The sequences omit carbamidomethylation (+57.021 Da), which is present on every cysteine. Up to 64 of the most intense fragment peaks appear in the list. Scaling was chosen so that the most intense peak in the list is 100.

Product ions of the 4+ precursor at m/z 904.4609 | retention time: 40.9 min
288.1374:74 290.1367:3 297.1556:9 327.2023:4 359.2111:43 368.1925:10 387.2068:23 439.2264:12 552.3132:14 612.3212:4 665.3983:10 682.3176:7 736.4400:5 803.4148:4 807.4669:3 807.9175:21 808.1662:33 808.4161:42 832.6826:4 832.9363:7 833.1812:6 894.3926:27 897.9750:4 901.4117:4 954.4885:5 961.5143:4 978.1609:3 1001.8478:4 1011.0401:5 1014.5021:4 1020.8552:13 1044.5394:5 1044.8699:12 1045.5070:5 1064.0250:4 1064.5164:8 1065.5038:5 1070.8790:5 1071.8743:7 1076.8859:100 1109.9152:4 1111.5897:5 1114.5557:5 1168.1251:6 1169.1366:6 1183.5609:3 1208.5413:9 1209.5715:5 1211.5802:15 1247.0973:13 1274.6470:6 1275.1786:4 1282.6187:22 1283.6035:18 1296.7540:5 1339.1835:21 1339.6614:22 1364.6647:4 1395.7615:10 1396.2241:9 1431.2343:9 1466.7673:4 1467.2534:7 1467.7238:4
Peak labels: 682.3176: y5; 894.3926: y7 +PD; 1064.5164: y9 +GI; 1208.5413: y11 +GS; 1364.6647: y13 +GV; 901.4117: y17++; 1014.5021: y19++ +LI; 1064.0250: y20++ +V; 1114.5557: y21++ +T; 1211.5802: y23++ +GH; 1247.0973: y24++ +A; 1282.6187: y25++ +A; 1339.1835: y26++ +I; 1431.2343: y28++ +AL; 954.4885: y28+++; 1466.7673: y29++ +A; 978.1609: y29+++; 1001.8478: y30+++ +A; 1020.8552: y31+++ +G; 1044.5394: y32+++ +A; 1076.8859: y33+++ +P; 1109.9152: y34+++ +V; 832.6826: y34++++; 288.1374: b3 +VGM; 387.2068: b4 +V; 612.3212: b7 +PAG; 1467.2534: b32++; 359.2111: a4; 297.1556: int PAGA; 327.2023: int AAAL; 368.1925: int PAGAA; 832.9363: y34++++ M+1; 833.1812: y34++++ M+2; 1044.8699: y32+++ M+1
Top hit: VGMVPAGAAALIAAGHTVLIETNAGVGSGIPDSEYQR with a sodium ion in place of a proton (+21.982 Da) (unlocalised) [90%]

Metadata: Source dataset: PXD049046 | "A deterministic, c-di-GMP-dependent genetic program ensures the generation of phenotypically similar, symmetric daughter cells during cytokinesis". The specimen is from Myxococcus xanthus. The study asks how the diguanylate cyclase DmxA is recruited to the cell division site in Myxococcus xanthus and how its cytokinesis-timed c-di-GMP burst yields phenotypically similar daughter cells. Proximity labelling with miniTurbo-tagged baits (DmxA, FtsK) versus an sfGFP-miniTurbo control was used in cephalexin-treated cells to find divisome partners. Sample conditions: material: cells; treatment: biotin 100 µM and cephalexin 35 µg/ml; time: 4 h; medium: 1% CTT liquid medium; extract: streptavidin enrichment of biotinylated proteins, on-bead tryptic digest. Digestion: trypsin. Fragmentation by HCD; spectra measured on Orbitrap Exploris 480.